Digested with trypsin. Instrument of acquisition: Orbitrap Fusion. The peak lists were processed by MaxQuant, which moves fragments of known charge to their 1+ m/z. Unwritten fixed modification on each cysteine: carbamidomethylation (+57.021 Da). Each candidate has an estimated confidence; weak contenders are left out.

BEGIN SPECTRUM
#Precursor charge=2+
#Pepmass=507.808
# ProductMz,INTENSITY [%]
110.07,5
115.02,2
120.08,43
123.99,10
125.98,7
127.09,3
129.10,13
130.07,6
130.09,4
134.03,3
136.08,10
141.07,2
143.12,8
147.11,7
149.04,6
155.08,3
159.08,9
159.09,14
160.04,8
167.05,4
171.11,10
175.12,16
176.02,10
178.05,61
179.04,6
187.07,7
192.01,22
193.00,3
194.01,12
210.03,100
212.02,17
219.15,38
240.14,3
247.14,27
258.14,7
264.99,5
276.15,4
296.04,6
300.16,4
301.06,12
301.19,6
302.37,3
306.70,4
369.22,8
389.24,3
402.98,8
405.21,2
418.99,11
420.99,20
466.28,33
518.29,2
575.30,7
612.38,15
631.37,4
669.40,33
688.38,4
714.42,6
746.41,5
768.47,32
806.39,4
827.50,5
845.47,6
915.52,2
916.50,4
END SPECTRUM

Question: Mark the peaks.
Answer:
175.12 y1
612.38 y5
306.70 y5^2+
669.40 y6
768.47 y7
915.52 y8
247.14 b2
219.15 a2
120.08 imm F

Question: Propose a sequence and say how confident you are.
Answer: VFVGPVIQR
Conf.: 0.99

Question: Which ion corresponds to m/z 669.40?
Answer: At m/z 669.40 the ion is y6, which denotes the last 6 residues (GPVIQR), charge 1+.